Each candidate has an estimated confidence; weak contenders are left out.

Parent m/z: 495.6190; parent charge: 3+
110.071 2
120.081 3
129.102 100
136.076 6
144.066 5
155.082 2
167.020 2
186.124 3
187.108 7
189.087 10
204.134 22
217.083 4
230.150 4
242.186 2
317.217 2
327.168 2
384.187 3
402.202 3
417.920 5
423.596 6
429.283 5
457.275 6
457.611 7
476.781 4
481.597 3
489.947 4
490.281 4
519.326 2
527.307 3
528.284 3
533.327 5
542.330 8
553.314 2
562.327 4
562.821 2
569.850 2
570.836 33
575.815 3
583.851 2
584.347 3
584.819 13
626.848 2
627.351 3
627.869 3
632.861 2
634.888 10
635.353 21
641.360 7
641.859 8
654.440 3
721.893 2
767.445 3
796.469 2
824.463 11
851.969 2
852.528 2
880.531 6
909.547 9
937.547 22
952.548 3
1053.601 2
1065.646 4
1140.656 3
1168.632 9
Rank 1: DTKGPEIRTGLIKG
Assignment confidence: almost certain, 99%
Alternatives: none
Modified residues: none
Precursor error: -0.5 ppm
Cleavages seen: 8 of 13
Organism: Homo sapiens
Measured neutral mass: 1483.835 Da
Residues the ladder does not order: P5-E6, I7-G10, K13-G14
Peak annotations:
110.071 2 unassigned
120.081 3 unassigned
129.102 100 unassigned
136.076 6 unassigned
144.066 5 unassigned
155.082 2 unassigned
167.020 2 unassigned
186.124 3 y2-H2O
187.108 7 y2-NH3
189.087 10 a2
204.134 22 y2
217.083 4 b2
230.150 4 unassigned
242.186 2 unassigned
317.217 2 y3
327.168 2 b3-H2O
384.187 3 b4-H2O
402.202 3 b4
417.920 5 unassigned
423.596 6 y12³⁺
429.283 5 y8²⁺
457.275 6 y13³⁺
457.611 7 y13³⁺+i
476.781 4 unassigned
481.597 3 unassigned
489.947 4 p-NH3³⁺
490.281 4 p-NH3³⁺+i
519.326 2 unassigned
527.307 3 unassigned
528.284 3 b10²⁺
533.327 5 y10-H2O²⁺
542.330 8 y10²⁺
553.314 2 unassigned
562.327 4 y11-NH3²⁺
562.821 2 unassigned
569.850 2 unassigned
570.836 33 y11²⁺
575.815 3 b11-H2O²⁺
583.851 2 unassigned
584.347 3 unassigned
584.819 13 b11²⁺
626.848 2 unassigned
627.351 3 unassigned
627.869 3 unassigned
632.861 2 b12-NH3²⁺
634.888 10 y12²⁺
635.353 21 unassigned
641.360 7 b12²⁺
641.859 8 b12²⁺+i
654.440 3 unassigned
721.893 2 unassigned
767.445 3 unassigned
796.469 2 unassigned
824.463 11 unassigned
851.969 2 unassigned
852.528 2 unassigned
880.531 6 unassigned
909.547 9 unassigned
937.547 22 unassigned
952.548 3 unassigned
1053.601 2 unassigned
1065.646 4 y10-H2O
1140.656 3 y11
1168.632 9 b11

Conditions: Species listed for the study: Escherichia coli and Homo sapiens. Sample details: strain: A549; material: cells. The analysis was done without digesting the sample with a protease. MS instrument: Orbitrap Exploris 480 | fragmentation: HCD.